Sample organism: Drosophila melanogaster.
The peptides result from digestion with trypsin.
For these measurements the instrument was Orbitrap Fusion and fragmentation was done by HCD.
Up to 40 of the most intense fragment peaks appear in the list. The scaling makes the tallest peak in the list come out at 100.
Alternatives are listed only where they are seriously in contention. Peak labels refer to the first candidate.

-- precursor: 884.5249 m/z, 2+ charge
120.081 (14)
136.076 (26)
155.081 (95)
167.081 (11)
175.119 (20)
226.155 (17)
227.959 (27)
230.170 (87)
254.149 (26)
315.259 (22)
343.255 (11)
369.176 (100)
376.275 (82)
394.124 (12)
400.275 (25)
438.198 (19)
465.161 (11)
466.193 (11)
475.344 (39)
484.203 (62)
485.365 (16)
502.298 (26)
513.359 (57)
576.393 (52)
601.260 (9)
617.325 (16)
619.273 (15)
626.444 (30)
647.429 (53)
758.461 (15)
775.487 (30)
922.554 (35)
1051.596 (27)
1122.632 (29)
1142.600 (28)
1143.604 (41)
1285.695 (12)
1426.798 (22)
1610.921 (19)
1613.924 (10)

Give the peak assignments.
ion	m/z
y1+ +R	175.12
y4+ +VVE	502.30
y5+ +D	617.33
y10+	1142.60
b1+ +(+229.16)-I	343.26
b2+ +G	400.28
b3+ +L	513.36
b4+ +I	626.44
a1+	315.26
a3+	485.37
tag ion	230.17

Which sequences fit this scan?
- (+229.16)-IGLIPLISDDVVER	0.99

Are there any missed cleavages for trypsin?
No, none.

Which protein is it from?
DNA-directed RNA polymerase II subunit RPB3 (Polr2C, O97183), residues 68 to 81.

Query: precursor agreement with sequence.
m/z calculated: 884.5245. Resulting error: +0.4 ppm.

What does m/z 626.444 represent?
m/z 626.444 represents b4+, namely the first 4 residues (IGLI), charge 1+.